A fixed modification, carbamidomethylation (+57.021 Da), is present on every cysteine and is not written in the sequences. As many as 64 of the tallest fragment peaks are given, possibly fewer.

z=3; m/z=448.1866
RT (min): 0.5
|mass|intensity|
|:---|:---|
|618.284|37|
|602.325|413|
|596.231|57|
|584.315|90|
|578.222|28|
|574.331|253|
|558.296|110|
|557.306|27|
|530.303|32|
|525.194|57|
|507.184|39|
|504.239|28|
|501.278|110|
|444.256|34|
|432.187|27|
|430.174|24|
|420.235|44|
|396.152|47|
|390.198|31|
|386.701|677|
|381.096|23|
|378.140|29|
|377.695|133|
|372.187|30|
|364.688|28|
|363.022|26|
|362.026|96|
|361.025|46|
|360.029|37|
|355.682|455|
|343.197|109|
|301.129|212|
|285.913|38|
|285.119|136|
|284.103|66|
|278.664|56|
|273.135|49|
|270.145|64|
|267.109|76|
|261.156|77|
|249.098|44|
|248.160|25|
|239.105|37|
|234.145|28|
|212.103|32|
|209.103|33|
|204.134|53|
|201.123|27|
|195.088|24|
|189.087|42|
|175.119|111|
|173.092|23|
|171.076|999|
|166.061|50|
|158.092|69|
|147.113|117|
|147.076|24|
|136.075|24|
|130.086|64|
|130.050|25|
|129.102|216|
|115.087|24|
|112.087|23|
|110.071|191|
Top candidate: EHEEAENNEGGK
Posterior probability: 99%
Calculated mass: 1341.5433 Da; Mass error: -4.0 ppm; Bond coverage: 10 of 11; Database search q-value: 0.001; Measured neutral mass: 1341.538 Da; Order not fixed by the main ion series: E1-H2
Matched peaks:
y1 +K: 147.113
y2 +G: 204.134
y3 +G: 261.156
y4 +E: 390.198
y5 +N: 504.239
y6 +N: 618.284
b2 +EH: 267.109
b3 +E: 396.152
b4 +E: 525.194
b5 +A: 596.231
y1-H2O: 129.102
y1-NH3: 130.086
y4-H2O: 372.187
y6-NH3^2: 301.129
b2-H2O: 249.098
b3-H2O: 378.140
b4-H2O: 507.184
b5-H2O: 578.222
immonium H: 110.071

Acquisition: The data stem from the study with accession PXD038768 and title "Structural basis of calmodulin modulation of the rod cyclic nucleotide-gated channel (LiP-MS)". Source species: Bos taurus. Digestion protease: trypsin. Peptides were fragmented with HCD and the spectra were recorded on Orbitrap Exploris 480.